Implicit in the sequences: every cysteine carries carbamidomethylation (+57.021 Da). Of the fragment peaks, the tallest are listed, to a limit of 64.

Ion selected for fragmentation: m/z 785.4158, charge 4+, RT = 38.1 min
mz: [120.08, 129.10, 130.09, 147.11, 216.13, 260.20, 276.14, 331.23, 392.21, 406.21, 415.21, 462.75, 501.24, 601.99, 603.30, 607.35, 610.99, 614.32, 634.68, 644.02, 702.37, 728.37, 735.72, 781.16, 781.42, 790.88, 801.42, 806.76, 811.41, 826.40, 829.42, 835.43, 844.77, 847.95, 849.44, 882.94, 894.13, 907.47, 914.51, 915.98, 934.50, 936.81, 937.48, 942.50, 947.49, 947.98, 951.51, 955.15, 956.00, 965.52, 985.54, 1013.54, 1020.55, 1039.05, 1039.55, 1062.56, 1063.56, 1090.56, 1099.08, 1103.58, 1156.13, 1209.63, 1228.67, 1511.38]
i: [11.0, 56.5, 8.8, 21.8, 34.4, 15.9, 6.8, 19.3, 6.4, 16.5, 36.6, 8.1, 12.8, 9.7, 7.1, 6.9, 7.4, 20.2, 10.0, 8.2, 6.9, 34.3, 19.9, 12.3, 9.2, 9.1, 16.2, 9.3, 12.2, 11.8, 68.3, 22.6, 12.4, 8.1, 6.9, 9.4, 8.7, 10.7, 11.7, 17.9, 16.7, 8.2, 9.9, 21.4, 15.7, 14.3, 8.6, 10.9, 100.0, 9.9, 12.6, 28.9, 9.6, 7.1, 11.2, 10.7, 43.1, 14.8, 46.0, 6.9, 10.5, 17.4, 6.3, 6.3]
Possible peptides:
1. SRQELNTIASKPPRDHVFQVNNFEALK (0.99)
Calculated mass: 3137.6370 Da
Error: -0.9 ppm
From protein: Integrin alpha-M (ITGAM, P11215)
Protein positions: 296-322
Observed mass: 3137.634 Da
Order not fixed by the main ion series: S1-E4, S10-K11, P13-H16, F23-E24
Fragment matches:
immonium F: 120.08
y1-H2O: 129.10
y1-NH3: 130.09
y1: 147.11
internal-SK: 216.13
y2: 260.20
internal-FQ: 276.14
y3: 331.23
b7-H2O^2: 406.21
b7^2: 415.21
b8-H2O^2: 462.75
b4: 501.24
internal-PPRDH: 603.30
y5: 607.35
b16^3: 610.99
b5: 614.32
b17^3: 644.02
internal-PPRDHV: 702.37
b6: 728.37
b19^3: 735.72
parent-NH3^4: 781.16
parent-NH3^4 13C: 781.42
a7: 801.42
b21^3: 806.76
b7-H2O: 811.41
b7: 829.42
y7: 835.43
b22^3: 844.77
y15^2: 907.47
a8: 914.51
b16^2: 915.98
y8: 934.50
b24^3: 936.81
b8: 942.50
y16-NH3^2: 947.49
y16^2: 956.00
b17^2: 965.52
a9: 985.54
b9: 1013.54
b18^2: 1039.05
b18^2 13C: 1039.55
y9: 1062.56
y18^2: 1063.56
y19-NH3^2: 1090.56
y19^2: 1099.08
y10: 1209.63
b11: 1228.67

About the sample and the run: Sample: Homo sapiens. Experimental condition: clinical group: histologically normal; time: adult; material: natural killer cells; extract: basic reversed-phase peptide fractionation; method: basic reversed-phase fractionation, LTQ Orbitrap Elite; fraction: 01. Protein digestion was performed with trypsin. Fragmented using HCD.